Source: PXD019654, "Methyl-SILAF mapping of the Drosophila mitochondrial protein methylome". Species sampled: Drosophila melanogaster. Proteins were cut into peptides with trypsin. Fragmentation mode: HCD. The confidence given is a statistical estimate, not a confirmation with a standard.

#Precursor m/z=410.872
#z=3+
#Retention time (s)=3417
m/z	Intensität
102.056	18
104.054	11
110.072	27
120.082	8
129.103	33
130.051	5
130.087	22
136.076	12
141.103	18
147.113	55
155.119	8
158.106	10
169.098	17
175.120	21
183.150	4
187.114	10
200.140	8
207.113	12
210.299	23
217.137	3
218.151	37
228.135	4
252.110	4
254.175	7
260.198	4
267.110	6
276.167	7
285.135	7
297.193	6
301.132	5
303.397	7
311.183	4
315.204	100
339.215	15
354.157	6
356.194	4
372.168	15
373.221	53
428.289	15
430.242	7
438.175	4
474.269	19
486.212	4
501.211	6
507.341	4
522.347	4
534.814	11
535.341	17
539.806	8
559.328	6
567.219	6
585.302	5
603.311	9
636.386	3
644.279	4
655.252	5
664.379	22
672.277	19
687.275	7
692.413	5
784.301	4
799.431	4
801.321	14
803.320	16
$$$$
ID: AYHNGEMLPAK (99%)
Mods: none; Elemental formula: C54H83N15O16S; Matched intensity: 58%; Bonds covered: 7 of 10; From protein: RE03883p (Dmel\CG13321, Q7JZZ3); Protein positions: 36-46
Fragment annotation:
mz,ion
315.204,y3
147.113,y1
218.151,y2
129.103,y1-18
110.072,immonium H
130.087,y1-17
672.277,b6
102.056,immonium E
141.103,int(PA-28)
169.098,int(PA)
803.320,b7
372.168,b3
428.289,y4
136.076,immonium Y
207.113,a2
104.054,immonium M
158.106,y3^2+
200.140,y2-18
297.193,y3-18
354.157,b3-18
559.328,y5
655.252,b6-17
301.132,int(YH)
252.110,int(HN)
438.175,int(HNGE)
644.279,a6
486.212,b4